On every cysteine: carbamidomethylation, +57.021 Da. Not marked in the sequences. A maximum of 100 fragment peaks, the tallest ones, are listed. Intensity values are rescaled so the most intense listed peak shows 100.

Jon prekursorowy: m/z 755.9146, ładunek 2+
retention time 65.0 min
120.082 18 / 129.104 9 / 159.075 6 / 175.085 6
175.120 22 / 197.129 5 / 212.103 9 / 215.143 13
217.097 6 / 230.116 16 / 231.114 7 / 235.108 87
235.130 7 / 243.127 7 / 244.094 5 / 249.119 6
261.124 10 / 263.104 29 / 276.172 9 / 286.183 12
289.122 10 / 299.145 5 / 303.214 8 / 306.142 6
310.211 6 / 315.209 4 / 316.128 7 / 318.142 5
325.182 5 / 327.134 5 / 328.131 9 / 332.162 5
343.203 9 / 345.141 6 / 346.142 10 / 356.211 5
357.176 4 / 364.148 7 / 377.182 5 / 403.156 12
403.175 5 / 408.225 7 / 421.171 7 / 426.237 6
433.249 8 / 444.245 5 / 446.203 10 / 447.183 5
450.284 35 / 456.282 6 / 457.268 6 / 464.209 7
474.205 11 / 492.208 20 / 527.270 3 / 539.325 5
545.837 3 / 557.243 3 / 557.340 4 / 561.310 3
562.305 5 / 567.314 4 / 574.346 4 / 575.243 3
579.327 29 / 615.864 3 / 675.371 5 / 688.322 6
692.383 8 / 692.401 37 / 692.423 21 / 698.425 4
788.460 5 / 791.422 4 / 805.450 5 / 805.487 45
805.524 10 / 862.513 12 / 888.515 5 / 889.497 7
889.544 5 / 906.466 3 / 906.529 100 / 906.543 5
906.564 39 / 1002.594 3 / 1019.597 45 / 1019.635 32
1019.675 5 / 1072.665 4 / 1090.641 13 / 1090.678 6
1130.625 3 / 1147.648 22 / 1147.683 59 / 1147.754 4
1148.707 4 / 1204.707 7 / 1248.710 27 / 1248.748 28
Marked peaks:
  175.120 y1
  303.214 y2
  450.284 y3
  579.327 y4
  692.401 y5
  805.487 y6
  906.543 y7
  1019.635 y8
  1090.678 y9
  545.837 y9++
  1147.683 y10
  574.346 y10++
  1248.748 y11
  263.104 b2
  364.148 b3
  421.171 b4
  492.208 b5
  286.183 y2-NH3
  433.249 y3-NH3
  561.310 y4-H2O
  562.305 y4-NH3
  675.371 y5-NH3
  788.460 y6-NH3
  888.515 y7-H2O
  889.497 y7-NH3
  1002.594 y8-NH3
  1072.665 y9-H2O
  615.864 y11-H2O++
  346.142 b3-H2O
  403.156 b4-H2O
  474.205 b5-H2O
  688.322 b7-H2O
  235.108 a2
  159.075 internal TG
  212.103 internal TGA-H2O
  230.116 internal TGA
  276.172 internal FK
  377.182 internal FTGA
  457.268 internal TLLE
  120.082 imm(F)
Putative peptide: DFTGAITLLEFKR
Chance of being right: 0.99
Alternatives: none
Modified residues: none | Formula: C70H111N17O20 | Precursor mass error: -3.0 ppm | Bond coverage: 11 of 12 | Source protein: Intraflagellar transport protein 56 (Ift56, Q8BS45) | Location: 38-50 | Taxon: Mus musculus | Residues whose order the peaks leave open: D1-F2

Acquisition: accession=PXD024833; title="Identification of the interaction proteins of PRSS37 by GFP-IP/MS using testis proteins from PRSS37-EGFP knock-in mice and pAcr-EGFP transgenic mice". Organism(s): Mus musculus. The sample: material: testis; genotype: pAcr-EGFP transgenic; extract: anti-GFP immunoprecipitation. The enzyme used for digestion was trypsin. Source instrument: TripleTOF 5600.